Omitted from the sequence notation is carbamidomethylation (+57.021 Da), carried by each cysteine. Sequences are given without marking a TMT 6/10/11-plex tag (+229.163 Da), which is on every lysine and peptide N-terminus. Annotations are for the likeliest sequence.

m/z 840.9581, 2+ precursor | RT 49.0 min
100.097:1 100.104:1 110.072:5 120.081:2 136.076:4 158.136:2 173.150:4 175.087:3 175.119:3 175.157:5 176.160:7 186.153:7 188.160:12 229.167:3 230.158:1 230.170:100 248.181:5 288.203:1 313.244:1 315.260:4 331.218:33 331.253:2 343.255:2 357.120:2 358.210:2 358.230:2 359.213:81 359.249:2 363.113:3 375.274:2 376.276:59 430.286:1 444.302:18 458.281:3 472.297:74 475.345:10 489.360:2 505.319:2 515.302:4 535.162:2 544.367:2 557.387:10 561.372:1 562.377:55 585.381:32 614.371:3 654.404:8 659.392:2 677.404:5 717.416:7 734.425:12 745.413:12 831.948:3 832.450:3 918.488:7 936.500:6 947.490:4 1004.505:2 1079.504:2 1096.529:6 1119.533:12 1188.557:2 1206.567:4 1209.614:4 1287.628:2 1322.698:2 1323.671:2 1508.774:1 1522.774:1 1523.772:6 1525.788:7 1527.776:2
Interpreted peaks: 376.28 [y1+], 475.35 [y2+], 562.38 [y3+], 677.40 [y4+], 734.43 [y5+], 936.50 [y6+], 1096.53 [y7+], 1209.61 [y8+], 1322.70 [y9+], 359.21 [b1+], 472.30 [b2+], 585.38 [b3+], 745.41 [b4+], 947.49 [b5+], 1004.51 [b6+], 1119.53 [b7+], 1206.57 [b8+], 359.25 [y1-NH3+], 544.37 [y3-H2O+], 659.39 [y4-H2O+], 918.49 [y6-H2O+], 1079.50 [y7-NH3+], 1188.56 [b8-H2O+], 1287.63 [b9-H2O+], 331.22 [a1+], 444.30 [a2+], 557.39 [a3+], 717.42 [a4+], 831.95 [precursor-H2O++], 832.45 [precursor-NH3++], 363.11 [int CW(ox)], 535.16 [int CW(ox)GD], 230.17 [tag ion]
Best hit: ELICW(ox)GDSVK, 90%
Modified residues: oxidation on W5
Mass error: +3.5 ppm
Explained intensity: 82%
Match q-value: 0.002
Species: Mus musculus
Observed mass: 1679.902 Da
Residues whose order the peaks leave open: none

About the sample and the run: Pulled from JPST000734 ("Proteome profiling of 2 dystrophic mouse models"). Sample source (organism): Mus musculus. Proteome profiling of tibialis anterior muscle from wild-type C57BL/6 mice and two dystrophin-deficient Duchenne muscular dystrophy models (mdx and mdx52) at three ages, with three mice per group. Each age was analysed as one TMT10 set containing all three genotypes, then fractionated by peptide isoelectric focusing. Sample conditions: strain: C57BL/6 background; material: tibialis anterior muscle; health: mixed: healthy and Duchenne muscular dystrophy models; time: 16 weeks of age; multiplexed genotypes: wild type, mdx, mdx52 (3 mice each); fraction: IEF fraction 35. The proteins were cleaved with trypsin. How were the spectra acquired? On Q Exactive, using HCD.